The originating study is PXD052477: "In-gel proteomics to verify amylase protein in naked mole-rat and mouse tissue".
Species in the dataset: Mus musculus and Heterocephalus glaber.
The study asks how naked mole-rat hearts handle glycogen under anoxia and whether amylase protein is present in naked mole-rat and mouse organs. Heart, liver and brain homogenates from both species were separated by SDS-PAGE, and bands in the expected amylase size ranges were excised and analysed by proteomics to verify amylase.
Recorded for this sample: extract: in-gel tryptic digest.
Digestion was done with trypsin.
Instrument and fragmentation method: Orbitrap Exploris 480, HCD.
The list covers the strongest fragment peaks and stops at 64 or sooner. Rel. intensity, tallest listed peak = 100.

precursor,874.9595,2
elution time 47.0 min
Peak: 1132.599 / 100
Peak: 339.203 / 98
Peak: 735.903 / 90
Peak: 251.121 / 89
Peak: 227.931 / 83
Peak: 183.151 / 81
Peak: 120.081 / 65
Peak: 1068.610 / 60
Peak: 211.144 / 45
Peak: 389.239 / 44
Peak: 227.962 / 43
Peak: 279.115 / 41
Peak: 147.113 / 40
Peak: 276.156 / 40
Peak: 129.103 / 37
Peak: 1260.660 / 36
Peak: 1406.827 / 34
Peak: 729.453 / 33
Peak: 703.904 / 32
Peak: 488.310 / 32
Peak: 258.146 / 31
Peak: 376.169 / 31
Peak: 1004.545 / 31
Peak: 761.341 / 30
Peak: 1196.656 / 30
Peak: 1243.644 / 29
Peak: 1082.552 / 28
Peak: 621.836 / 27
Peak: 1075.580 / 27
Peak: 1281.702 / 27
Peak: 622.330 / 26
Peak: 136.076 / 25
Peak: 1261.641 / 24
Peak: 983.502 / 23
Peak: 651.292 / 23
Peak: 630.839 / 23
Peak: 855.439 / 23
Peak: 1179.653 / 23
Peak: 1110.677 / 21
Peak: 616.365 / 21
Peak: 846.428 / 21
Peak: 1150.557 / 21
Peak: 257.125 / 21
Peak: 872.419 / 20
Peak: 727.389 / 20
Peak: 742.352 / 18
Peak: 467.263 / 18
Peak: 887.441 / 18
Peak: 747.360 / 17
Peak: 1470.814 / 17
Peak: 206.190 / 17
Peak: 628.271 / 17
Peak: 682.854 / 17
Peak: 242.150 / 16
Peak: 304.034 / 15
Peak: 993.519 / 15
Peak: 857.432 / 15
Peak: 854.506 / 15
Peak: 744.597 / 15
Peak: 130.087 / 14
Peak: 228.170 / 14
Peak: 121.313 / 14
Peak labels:
120.081 Imm-F
129.103 y1-H2O
130.087 y1-NH3
147.113 y1
183.151 int. PL-CO
211.144 int. PL
242.150 int. LQ
251.121 a2
257.125 int. QGA
258.146 y2-H2O
276.156 y2
279.115 b2
339.203 int. PLQ
376.169 b3
389.239 y3
467.263 int. PLQGA
488.310 y4
616.365 y5
621.836 y11-H2O²⁺
622.330 y11-NH3²⁺
630.839 y11²⁺
703.904 y13-CH4SO²⁺
727.389 y13-NH3²⁺
729.453 y6
735.903 y13²⁺
1004.545 y8
1068.610 y10-CH4SO
1075.580 y9
1132.599 y10
1243.644 y11-NH3
1260.660 y11
1470.814 y13
Candidate sequences: {"MFPLQGAQM(ox)LQVLEK": "confident"}
Monoisotopic mass: 1747.9001 Da | Share of listed intensity explained: 65% | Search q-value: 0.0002 | From protein: Glycine N-acyltransferase-like protein (LOC101711412, G5AP41) | Location: 1-15